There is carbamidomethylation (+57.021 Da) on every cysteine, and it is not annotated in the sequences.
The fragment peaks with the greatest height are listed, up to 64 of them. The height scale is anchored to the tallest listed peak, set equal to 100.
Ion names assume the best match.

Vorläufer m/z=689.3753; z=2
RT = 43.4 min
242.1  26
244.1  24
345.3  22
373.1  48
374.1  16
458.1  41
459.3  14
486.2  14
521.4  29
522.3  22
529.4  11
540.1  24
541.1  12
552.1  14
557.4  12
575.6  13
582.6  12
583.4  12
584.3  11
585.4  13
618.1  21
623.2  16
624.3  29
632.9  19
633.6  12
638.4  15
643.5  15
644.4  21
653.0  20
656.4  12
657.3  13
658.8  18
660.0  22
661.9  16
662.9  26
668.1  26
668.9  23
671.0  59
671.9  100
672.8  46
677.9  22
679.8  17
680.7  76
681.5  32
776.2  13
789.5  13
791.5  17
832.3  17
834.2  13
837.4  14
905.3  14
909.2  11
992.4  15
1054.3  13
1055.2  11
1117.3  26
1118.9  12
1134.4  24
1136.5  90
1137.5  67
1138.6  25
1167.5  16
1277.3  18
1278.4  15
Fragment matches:
m/z 244.1: y2
m/z 345.3: y3
m/z 458.1: y4
m/z 557.4: y5
m/z 644.4: y6
m/z 791.5: y7
m/z 905.3: y8
m/z 992.4: y9
m/z 1136.5: y11
m/z 632.9: y12 2+
m/z 242.1: b2
m/z 1134.4: b11
m/z 680.7: parent-H2O 2+
m/z 459.3: y4 isotope
m/z 1137.5: y11 isotope
Match: IQGSSNFSVLTPK
Certainty: confident
Lower-ranked matches: none found
Mods: none; Bond coverage: 10 of 12; Order not fixed by the main ion series: G3-S4, P12-K13

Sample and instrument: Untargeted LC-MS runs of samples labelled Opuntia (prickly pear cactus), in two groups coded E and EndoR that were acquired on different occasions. The protease here was trypsin. The peptide ions were fragmented by CID. Expect fragment mass errors of up to 0.5 m/z.